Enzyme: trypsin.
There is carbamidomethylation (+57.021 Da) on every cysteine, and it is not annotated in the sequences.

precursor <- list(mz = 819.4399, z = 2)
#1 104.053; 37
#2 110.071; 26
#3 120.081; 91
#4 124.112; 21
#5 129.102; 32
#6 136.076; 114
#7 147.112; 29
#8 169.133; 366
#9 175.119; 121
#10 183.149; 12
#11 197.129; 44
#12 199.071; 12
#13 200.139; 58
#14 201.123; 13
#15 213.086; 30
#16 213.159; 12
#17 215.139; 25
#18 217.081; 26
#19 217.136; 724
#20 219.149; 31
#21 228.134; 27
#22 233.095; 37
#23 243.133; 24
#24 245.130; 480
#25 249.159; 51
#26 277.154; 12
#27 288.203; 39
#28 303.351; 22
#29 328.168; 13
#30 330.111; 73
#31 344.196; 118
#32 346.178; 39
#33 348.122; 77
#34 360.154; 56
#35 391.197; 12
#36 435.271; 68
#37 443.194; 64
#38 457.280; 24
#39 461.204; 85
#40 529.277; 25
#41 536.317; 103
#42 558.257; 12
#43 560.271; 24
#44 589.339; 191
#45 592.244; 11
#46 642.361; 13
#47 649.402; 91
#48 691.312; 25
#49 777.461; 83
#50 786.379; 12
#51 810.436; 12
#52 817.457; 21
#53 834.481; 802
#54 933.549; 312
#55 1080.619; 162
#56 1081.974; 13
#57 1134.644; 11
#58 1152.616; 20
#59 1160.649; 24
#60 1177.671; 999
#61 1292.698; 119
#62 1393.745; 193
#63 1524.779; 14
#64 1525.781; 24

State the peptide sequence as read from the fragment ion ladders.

The neutral mass is 1636.865 Da for the 2+ precursor at m/z 819.4399.

From the C-terminus, the y series, with water plus one proton (19.018) as its origin:
y1 175.119: +156.101 = R
y2 288.203: +113.084 = L/I
y3 435.271: +147.068 = F
y4 536.317: +101.046 = T
y5 649.402: +113.085 = L/I
y6 777.461: +128.059 = Q
y7 834.481: +57.020 = G
y8 933.549: +99.068 = V
y9 1080.619: +147.070 = F
y10 1177.671: +97.052 = P
y11 1292.698: +115.027 = D
y12 1393.745: +101.047 = T
y13 1524.779: +131.034 = M
Whole peptide (MH+) minus the last y ion: 113.09 = L/I

Reading the b ions from the N-terminus, with a proton (1.007) as the start:
b2 245.130: +244.123 = a gap that may be F + P, or L/I + M (this step gives no order)
b3 346.178: +101.048 = T
b4 461.204: +115.026 = D
b5 558.257: +97.053 = P

Result: IMTDPFVGQLTFIR, 1636.865 Da (calculated). Note that the steps do not separate L from I.

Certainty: 99%
Assignments: y1 (175.119), y2 (288.203), y3 (435.271), y4 (536.317), y5 (649.402), y6 (777.461), y7 (834.481), y8 (933.549), y9 (1080.619), y10 (1177.671), y10++ (589.339), y11 (1292.698), y12 (1393.745), y13 (1524.779), b2 (245.130), b3 (346.178), b4 (461.204), b5 (558.257), y7-NH3 (817.457), y10-NH3 (1160.649), b3-H2O (328.168), b4-H2O (443.194), b7-H2O (786.379), a2 (217.136), parent-H2O++ (810.436), internal-LT-H2O (197.129), internal-TD-H2O (199.071), internal-DP (213.086), internal-LT (215.139), internal-TD (217.081), internal-MT (233.095), internal-MTD-H2O (330.111), internal-PFV (344.196), internal-MTD (348.122), internal-DPF (360.154), internal-PFVGQ (529.277), internal-PFVGQL (642.361), Imm-M (104.053), Imm-F (120.081), y13 iso1 (1525.781)